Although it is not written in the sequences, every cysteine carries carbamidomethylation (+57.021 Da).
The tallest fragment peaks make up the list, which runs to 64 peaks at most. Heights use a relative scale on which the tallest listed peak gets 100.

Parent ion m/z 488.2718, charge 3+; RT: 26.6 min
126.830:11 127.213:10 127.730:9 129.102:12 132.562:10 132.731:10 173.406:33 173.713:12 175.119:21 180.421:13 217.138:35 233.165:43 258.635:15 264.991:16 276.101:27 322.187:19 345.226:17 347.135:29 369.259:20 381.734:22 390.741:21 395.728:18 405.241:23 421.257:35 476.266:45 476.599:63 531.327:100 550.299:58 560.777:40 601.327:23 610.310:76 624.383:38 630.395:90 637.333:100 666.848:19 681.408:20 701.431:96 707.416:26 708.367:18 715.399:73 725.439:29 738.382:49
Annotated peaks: y1 175.119 | y2 322.187 | y3 421.257 | y4 550.299 | y5 637.333 | y6 738.382 | b3 369.259 | b6 624.383 | b7 725.439 | y12-NH3²⁺ 666.848 | b7-H2O 707.416
Matches: {"LRVPTGTTSEVFR": "99%"}
Elemental formula: C64H107N19O20
Theoretical neutral mass: 1461.7940 Da
Precursor mass error: -0.3 ppm
Explained intensity: 29%
Bond coverage: 8 of 12
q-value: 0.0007
Protein: Chemotaxis phosphatase CheX-like domain-containing protein (FEAC_12450, A0A0D8FUY2)
Residues: 122-134
Organism: Ferrimicrobium acidiphilum

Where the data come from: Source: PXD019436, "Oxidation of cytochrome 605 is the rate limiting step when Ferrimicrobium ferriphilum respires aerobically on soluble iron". Sampled organism(s): Ferrimicrobium acidiphilum DSM 19497. Experimental condition: strain: DSM 19497; material: cells. enzyme=trypsin. Mass spectrometer Orbitrap Fusion, fragmentation HCD.